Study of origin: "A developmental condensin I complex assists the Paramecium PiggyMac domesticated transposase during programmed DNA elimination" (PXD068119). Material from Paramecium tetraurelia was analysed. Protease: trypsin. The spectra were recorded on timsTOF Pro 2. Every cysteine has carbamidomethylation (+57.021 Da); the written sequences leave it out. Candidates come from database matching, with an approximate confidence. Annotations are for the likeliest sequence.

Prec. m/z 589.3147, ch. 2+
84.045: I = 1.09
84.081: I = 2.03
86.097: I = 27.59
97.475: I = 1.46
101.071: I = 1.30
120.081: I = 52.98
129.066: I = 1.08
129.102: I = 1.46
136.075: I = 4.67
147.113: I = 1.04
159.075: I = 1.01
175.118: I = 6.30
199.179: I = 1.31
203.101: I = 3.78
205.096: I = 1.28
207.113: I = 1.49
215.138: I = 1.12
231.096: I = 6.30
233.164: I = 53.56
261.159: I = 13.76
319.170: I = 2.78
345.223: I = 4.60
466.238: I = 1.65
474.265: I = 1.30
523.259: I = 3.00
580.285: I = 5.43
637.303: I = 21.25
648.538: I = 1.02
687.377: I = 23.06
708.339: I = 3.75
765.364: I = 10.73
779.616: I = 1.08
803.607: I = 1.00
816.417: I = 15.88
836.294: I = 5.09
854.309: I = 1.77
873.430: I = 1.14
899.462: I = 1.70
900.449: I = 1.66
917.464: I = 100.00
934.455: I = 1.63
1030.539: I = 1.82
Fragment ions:
84.045,immonium E-H2O
86.097,immonium L/I
120.081,immonium F
175.118,y1
203.101,TE-CO internal
215.138,IT internal
231.096,TE internal
233.164,a2
261.159,b2
345.223,y3
474.265,y4
687.377,y6
816.417,y7
899.462,y8-H2O
917.464,y8
1030.539,y9
Peptide: FITEVNEAVR [99%]
Calculated monoisotopic mass: 1176.6139 Da | Mass error: +0.8 ppm | Cleavages seen: 7 of 9 | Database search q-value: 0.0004 | Observed mass: 1176.615 Da | Order not fixed by the main ion series: V5-N6, A8-V9
Looks chimeric with: FSSCGGGGGSFGAGGGFGSR/3 at m/z 589.25, with y3 319.170, y4 466.238, y5 523.259, y6 580.285, y7 637.303, y8 708.339, y9 765.364, b10 854.309